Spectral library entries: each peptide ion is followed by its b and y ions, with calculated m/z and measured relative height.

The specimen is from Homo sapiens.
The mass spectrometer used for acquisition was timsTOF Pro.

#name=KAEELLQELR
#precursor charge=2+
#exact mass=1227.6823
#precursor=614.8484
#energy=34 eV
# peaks
458.225; 305 (b4) | 545.304; 524 (y4) | 571.309; 658 (b5) | 658.388; 999 (y5) | 684.393; 361 (b6) | 771.472; 491 (y6) | 900.515; 211 (y7) | 1029.557; 524 (y8) | 1100.595; 353 (y9)

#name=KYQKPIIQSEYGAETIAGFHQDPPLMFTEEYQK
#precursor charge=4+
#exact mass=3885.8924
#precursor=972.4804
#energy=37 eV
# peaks
420.224; 938 (b3) | 438.235; 254 (y3) | 500.303; 907 (b8²⁺) | 543.819; 507 (b9²⁺) | 548.319; 415 (b4) | 689.872; 784 (b11²⁺) | 691.837; 484 (y11²⁺) | 718.383; 599 (b12²⁺) | 753.901; 822 (b13²⁺) | 758.456; 799 (b6)
797.368; 346 (y6) | 871.540; 530 (b7) | 925.488; 615 (b16²⁺) | 989.518; 838 (b18²⁺) | 1019.472; 515 (y17²⁺) | 1191.060; 999 (y20²⁺) | 1215.673; 430 (b10) | 1255.089; 553 (y22²⁺) | 1336.620; 607 (y23²⁺) | 1382.666; 353 (y11)

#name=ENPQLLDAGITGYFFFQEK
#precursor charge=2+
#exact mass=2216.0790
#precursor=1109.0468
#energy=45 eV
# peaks
551.282; 856 (y4) | 582.288; 928 (b5) | 695.372; 131 (b6) | 698.351; 738 (y5) | 845.419; 999 (y6) | 1336.657; 274 (y11)

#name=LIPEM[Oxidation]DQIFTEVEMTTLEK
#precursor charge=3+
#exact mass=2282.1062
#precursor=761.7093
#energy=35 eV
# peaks
490.287; 999 (y4) | 590.792; 904 (y10²⁺) | 591.335; 779 (y5) | 722.375; 472 (y6) | 843.392; 440 (b7) | 851.418; 802 (y7) | 950.486; 818 (y8) | 956.476; 559 (b8) | 1028.976; 763 (y17²⁺) | 1079.529; 322 (y9)
1085.518; 566 (y18²⁺) | 1103.544; 480 (b9) | 1180.577; 275 (y10) | 1327.645; 904 (y11) | 1333.634; 669 (b11)

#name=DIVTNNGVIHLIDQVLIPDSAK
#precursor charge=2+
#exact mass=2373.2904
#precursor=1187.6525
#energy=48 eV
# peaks
517.262; 528 (y5) | 630.346; 999 (y6) | 657.320; 585 (b6) | 714.342; 539 (b7) | 743.430; 326 (y7) | 842.498; 104 (y8) | 1289.721; 652 (b12) | 1311.752; 435 (y12)

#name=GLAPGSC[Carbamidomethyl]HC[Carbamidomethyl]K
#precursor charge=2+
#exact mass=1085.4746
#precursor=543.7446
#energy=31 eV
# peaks
307.143; 242 (y2) | 444.202; 313 (y3) | 604.233; 338 (y4) | 691.265; 999 (y5) | 748.286; 500 (y6) | 845.339; 404 (y7) | 916.376; 454 (y8)